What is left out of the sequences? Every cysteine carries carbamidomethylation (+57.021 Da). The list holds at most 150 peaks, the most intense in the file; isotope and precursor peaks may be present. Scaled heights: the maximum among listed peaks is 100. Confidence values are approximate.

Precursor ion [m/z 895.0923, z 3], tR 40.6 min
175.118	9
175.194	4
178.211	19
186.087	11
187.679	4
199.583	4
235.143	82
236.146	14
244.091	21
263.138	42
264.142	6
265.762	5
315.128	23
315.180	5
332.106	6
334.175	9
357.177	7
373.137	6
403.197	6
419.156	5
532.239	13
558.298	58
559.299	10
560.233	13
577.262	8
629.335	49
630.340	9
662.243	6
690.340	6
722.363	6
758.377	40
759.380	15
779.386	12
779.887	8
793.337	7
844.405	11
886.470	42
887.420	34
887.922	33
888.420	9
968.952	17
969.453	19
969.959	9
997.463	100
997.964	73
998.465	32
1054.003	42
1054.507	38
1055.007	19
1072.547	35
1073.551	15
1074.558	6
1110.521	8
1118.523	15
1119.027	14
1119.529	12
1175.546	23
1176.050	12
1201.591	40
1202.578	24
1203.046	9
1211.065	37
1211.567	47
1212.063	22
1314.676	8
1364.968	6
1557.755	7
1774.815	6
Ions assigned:
y1 +R 175.118
y5 558.298
y6 +A 629.335
y7 +E 758.377
y8 +K 886.470
y9 +W 1072.547
y10 +E 1201.591
y11 +I 1314.676
y13 +DQ 1557.755
y13^2+ 779.386
y15^2+ +SE 887.420
y16^2+ +Y 968.952
y18^2+ +LG 1054.003
y19^2+ +E 1118.523
y20^2+ +N 1175.546
y21^2+ +A 1211.065
b2 +YV 263.138
b3 +A 334.175
b5 +NE 577.262
b6 +L 690.340
b9 +GYS 997.463
b5-17 560.233
a2 235.143
internal AN 186.087
internal NE 244.091
internal ANE 315.128
internal WK 315.180
internal SED 332.106
internal NEL 357.177
internal EDQ 373.137
a2 13C 236.146
b2 13C 264.142
y5 13C 559.299
y6 13C 630.340
y7 13C 759.380
y13^2+ 13C 779.887
y15^2+ 13C 887.922
y15^2+ 13C2 888.420
y16^2+ 13C 969.453
y16^2+ 13C2 969.959
b9 13C 998.465
y18^2+ 13C 1054.507
y18^2+ 13C2 1055.007
y9 13C 1073.551
y9 13C2 1074.558
y19^2+ 13C 1119.027
y19^2+ 13C2 1119.529
y20^2+ 13C 1176.050
y21^2+ 13C 1211.567
y21^2+ 13C2 1212.063
Leading candidate: YVANELGYSEDQIEWKEAPSAQR 0.99
Calculated monoisotopic mass: 2682.2562 Da; Precursor error: -0.4 ppm; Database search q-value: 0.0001; Taxon: Mycolicibacterium smegmatis; Precursor neutral mass: 2682.255 Da; Order not fixed by the main ion series: Y1-V2, D11-Q12, P19-Q22

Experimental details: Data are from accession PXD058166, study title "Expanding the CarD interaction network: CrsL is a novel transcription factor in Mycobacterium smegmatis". Organism of origin: Mycolicibacterium smegmatis. Sample details: material: cells; genotype: ApeB-FLAG; treatment: anhydrotetracycline induction; dose: 10 ng/mL anhydrotetracycline; time: stationary phase (24 h); medium: Middlebrook 7H9 with 0.2% glycerol and 0.05% Tween 80; extract: anti-FLAG immunoprecipitation eluate. Protease for the digest: trypsin. Mass spectrometer: Orbitrap Fusion Lumos. Fragmentation method: HCD.